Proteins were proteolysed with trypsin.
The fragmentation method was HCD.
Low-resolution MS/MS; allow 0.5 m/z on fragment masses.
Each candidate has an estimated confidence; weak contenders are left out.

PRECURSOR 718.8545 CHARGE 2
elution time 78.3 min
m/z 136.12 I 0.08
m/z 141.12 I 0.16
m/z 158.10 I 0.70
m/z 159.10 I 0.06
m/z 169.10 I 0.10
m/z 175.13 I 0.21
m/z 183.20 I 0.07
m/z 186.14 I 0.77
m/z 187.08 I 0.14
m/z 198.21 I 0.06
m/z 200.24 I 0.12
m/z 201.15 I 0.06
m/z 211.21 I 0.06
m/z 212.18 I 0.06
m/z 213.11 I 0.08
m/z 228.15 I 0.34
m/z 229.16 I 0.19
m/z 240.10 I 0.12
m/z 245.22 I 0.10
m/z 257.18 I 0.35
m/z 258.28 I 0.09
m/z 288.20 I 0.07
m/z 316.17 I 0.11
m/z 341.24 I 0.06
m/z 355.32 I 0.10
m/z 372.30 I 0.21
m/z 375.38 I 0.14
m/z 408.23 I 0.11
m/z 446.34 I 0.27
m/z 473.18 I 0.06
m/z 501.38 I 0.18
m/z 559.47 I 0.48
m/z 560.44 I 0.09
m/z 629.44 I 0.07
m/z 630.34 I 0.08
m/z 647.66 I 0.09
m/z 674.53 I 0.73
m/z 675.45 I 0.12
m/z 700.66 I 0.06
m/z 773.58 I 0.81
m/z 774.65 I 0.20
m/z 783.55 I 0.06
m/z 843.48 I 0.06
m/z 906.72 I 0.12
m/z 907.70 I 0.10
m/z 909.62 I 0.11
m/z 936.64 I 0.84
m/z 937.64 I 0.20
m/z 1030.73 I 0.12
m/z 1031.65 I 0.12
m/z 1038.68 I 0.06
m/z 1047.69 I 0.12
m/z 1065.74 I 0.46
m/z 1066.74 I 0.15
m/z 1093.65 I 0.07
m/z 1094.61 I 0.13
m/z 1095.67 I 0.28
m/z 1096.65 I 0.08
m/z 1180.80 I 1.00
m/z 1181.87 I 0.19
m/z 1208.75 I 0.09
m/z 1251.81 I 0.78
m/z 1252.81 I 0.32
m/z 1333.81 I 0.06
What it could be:
- NAADEYVDLASIR: very high
Mods: none | Molecular formula: C61H97N17O23 | Monoisotopic mass: 1435.6943 Da | Precursor mass error: +0.1 ppm | Share of listed intensity explained: 73% | From protein: NYN domain-containing protein (DR_1997, Q9RSX3) | Position in protein: 210-222 | Taxon: Deinococcus radiodurans | Measured neutral mass: 1435.694 Da | Order taken from the database: N1-A2
What each peak is: 136.12 = imm Y | 158.10 = a2+ | 169.10 = b2-NH3+ | 175.13 = y1+ | 186.14 = b2+ | 240.10 = b3-NH3+ | 257.18 = b3+ | 288.20 = y2+ | 355.32 = b4-NH3+ | 372.30 = b4+ | 375.38 = y3+ | 446.34 = y4+ | 473.18 = a5+ | 501.38 = b5+ | 559.47 = y5+ | 560.44 = y5+ isotope | 674.53 = y6+ | 675.45 = y6+ isotope | 773.58 = y7+ | 774.65 = y7+ isotope | 936.64 = y8+ | 937.64 = y8+ isotope | 1047.69 = y9-H2O+ | 1065.74 = y9+ | 1066.74 = y9+ isotope | 1180.80 = y10+ | 1181.87 = y10+ isotope | 1251.81 = y11+ | 1252.81 = y11+ isotope